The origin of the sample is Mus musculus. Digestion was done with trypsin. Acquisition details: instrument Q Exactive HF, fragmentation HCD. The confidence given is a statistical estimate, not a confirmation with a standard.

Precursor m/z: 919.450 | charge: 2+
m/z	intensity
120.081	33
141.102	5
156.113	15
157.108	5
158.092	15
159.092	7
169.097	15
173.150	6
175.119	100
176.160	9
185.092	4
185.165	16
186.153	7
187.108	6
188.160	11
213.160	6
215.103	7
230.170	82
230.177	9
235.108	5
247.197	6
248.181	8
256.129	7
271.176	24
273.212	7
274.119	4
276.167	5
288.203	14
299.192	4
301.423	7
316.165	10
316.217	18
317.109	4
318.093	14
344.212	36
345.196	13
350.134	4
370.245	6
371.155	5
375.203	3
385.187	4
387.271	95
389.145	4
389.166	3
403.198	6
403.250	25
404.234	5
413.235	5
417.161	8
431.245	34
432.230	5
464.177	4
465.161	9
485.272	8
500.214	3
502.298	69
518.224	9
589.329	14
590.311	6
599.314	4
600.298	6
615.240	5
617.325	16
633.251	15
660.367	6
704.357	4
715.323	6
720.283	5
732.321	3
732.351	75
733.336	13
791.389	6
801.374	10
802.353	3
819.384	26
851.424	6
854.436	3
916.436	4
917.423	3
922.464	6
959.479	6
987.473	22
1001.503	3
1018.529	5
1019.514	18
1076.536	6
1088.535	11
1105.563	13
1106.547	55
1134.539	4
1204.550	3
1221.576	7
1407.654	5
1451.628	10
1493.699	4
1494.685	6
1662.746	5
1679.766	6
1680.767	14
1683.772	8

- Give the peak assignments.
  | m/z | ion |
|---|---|
| 175.119 | y1 |
| 387.271 | y3 |
| 230.170 | intact tag |
| 732.351 | b4 |
| 502.298 | y4 |
| 1106.547 | y10 |
| 344.212 | b1 |
| 431.245 | b2 |
| 120.081 | immonium F |
| 819.384 | b5 |
| 403.250 | a2 |
| 271.176 | y2-NH3 |
| 987.473 | b7 |
| 316.217 | a1 |
| 1019.514 | y9 |
| 185.165 | VI-CO internal |
| 617.325 | b3 |
| 158.092 | y1-NH3 |
| 169.097 | PA internal |
| 633.251 | PAFSN[Deamidated]D internal |
| 589.329 | a3 |
| 318.093 | SN[Deamidated]D internal |
| 288.203 | y2 |
| 1088.535 | y10-H2O |
| 1451.628 | b11 |
| 801.374 | b5-H2O |
| 316.165 | PAF internal |
| 518.224 | PAFSN[Deamidated] internal |
| 465.161 | FSN[Deamidated]D internal |
| 485.272 | y4-NH3 |
| 417.161 | SN[Deamidated]DV internal |
| 159.092 | immonium W |
| 256.129 | SPA internal |
| 1221.576 | b9 |
| 215.103 | DV internal |
| 851.424 | y7 |
| 213.160 | VI internal |
| 959.479 | a7 |
| 715.323 | b4-NH3 |
| 403.198 | SPAF internal |
| 791.389 | a5 |
| 922.464 | y8 |
| 600.298 | b3-NH3 |
| 370.245 | y3-NH3 |
| 1494.685 | y13 |
| 187.108 | DV-CO internal |
| 371.155 | DSPA internal |
| 157.108 | y1-H2O |
| 141.102 | PA-CO internal |
| 235.108 | FS internal |
| 413.235 | b2-H2O |
| 1407.654 | y12 |
| 274.119 | SW internal |
| 704.357 | y6 |
| 389.145 | SWD internal |
| 599.314 | b3-H2O |
| 1134.539 | b8 |
| 185.092 | SP internal |
| 916.436 | b6 |
| 350.134 | FSN[Deamidated] internal |
| 1204.550 | b9-NH3 |
| 802.353 | b5-NH3 |
| 1001.503 | y9-H2O |

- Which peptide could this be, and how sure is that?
  [TMT6plex]-NSWDSPAFSN[Deamidated]DVIR
Estimated probability: 0.98
Alternative assignments: -

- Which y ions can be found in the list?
  y1, y2, y3, y4, y6, y7, y8, y9, y10, y12 and y13.

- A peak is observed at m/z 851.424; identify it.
  The ion at m/z 851.424 is y7, corresponding to the last 7 residues (FSNDVIR), charge 1+.